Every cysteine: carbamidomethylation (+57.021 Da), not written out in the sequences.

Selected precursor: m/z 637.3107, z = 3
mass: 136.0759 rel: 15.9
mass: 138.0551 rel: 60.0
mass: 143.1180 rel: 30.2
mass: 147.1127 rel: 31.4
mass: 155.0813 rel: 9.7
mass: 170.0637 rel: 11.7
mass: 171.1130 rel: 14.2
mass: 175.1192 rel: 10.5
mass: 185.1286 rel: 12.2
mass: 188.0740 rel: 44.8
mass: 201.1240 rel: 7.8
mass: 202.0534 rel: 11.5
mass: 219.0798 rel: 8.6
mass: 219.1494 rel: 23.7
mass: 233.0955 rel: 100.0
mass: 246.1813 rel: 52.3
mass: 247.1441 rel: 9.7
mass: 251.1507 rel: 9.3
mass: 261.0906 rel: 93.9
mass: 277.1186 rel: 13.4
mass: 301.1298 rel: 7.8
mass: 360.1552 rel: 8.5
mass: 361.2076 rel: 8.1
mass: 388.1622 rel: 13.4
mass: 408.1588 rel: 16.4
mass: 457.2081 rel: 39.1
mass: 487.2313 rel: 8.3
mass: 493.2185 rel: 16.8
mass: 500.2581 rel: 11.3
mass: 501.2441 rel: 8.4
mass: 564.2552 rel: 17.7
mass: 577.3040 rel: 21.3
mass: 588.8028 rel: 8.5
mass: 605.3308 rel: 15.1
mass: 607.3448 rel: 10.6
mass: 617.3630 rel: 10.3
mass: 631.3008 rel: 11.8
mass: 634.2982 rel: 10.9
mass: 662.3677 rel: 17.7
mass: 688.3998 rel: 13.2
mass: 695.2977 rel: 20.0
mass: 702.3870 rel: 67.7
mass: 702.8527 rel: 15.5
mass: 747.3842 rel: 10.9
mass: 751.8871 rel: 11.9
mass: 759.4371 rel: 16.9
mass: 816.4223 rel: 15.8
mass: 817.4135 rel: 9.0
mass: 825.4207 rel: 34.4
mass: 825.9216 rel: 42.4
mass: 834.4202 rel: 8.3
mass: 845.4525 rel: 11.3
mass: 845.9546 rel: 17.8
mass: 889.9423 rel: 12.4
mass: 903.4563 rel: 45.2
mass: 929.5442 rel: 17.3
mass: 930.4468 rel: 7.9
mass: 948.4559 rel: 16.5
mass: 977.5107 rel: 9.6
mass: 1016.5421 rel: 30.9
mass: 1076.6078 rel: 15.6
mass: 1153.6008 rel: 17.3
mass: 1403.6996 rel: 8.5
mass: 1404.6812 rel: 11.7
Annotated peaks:
y1 147.1127
y2 246.1813
y3 361.2076
y5 605.3308
y6 702.3870
y7 816.4223
y8 903.4563
y9 1016.5421
y10 1153.6008
y10++ 577.3040
y12 1403.6996
y13++ 751.8871
y14++ 825.4207
y15++ 889.9423
b2 261.0906
b3 408.1588
y9-NH3++ 500.2581
a2 233.0955
prec-H2O+++ 631.3008
internal LS 201.1240
internal FV-CO 219.1494
internal FV 247.1441
internal HL 251.1507
internal EF 277.1186
internal YH 301.1298
internal PFD 360.1552
internal SYH 388.1622
internal PPFD 457.2081
internal VSYH 487.2313
internal SYHL 501.2441
immonium Y 136.0759
y14++ isotope 825.9216
Candidate sequences:
- MEFVSYHLSNPPFDVK - 99%
Modified residues: none
Chemical formula: C89H128N20O25S
Monoisotopic mass: 1908.9080 Da
Backbone bonds with an ion: 13 of 15
From protein: DNA-directed RNA polymerase subunit beta (rpoB, Q0K606)
Measured neutral mass: 1908.910 Da

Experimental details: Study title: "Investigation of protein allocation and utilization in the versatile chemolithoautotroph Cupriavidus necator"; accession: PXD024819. This sample is of Cupriavidus necator H16 origin. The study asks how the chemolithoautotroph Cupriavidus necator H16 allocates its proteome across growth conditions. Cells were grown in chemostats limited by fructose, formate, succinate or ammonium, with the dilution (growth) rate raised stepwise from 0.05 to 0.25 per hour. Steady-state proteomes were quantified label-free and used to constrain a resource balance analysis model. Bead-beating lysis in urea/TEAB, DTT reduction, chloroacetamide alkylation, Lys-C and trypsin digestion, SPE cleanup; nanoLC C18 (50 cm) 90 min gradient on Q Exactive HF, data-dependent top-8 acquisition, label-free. Conditions of this sample: strain: H16 (DSM 428); genome: GCA_000009285.2; material: whole cells; setting: chemostat steady state; medium: minimal medium, ammonium limitation (fructose carbon source); dilution rate: 0.25 per hour. Cleavage enzyme: trypsin. Note that the data were acquired on Q Exactive HF with HCD fragmentation.